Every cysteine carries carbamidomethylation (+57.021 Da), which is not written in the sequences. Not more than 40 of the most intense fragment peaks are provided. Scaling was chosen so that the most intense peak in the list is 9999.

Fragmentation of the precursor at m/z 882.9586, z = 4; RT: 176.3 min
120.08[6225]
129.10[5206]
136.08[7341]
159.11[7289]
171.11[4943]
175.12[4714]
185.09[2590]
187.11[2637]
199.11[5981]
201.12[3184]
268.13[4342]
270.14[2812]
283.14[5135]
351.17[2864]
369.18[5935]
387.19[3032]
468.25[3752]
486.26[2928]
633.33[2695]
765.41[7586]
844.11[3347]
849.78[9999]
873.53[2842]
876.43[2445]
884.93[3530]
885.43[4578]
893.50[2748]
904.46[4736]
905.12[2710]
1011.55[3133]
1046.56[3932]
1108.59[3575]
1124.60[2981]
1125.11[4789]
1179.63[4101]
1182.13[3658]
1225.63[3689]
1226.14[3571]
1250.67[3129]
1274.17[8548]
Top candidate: SVPTSTVFYPSDGVATEKAVELAANTKGICFIR
Est. probability: 0.90
Competing matches: -
Calculated mass: 3527.7970 Da; Error: +2.3 ppm; Share of listed intensity explained: 65%; Cleavages seen: 12 of 32; Protein match: Transketolase (TKT, P29401); Residues: 439-471; Organism: Homo sapiens; Residues the ladder does not order: S1-V2, P3-Y9, G13-V14, A15-L22, N25-T26, G28-I32
Identified fragments: 120.08: Imm-F | 136.08: Imm-Y | 159.11: a2 | 171.11: internal-VA | 175.12: y1 | 185.09: internal-PS | 187.11: b2 | 199.11: internal-PT | 201.12: internal-TV | 387.19: internal-PTST | 486.26: internal-PTSTV | 633.33: internal-PTSTVF | 765.41: y6 | 849.78: y24 3+ | 893.50: y7 | 1046.56: y19 2+ | 1108.59: y9 | 1124.60: y21 2+ | 1125.11: y21 2+ 13C | 1179.63: y10 | 1182.13: y22 2+ | 1225.63: y23 2+ | 1250.67: y11 | 1274.17: y24 2+

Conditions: The sample originates from Homo sapiens. Conditions of this sample: material: breast tumour tissue (FFPE) spiked with super-SILAC mix. Digestion enzyme: trypsin. MS/MS fragmentation: HCD.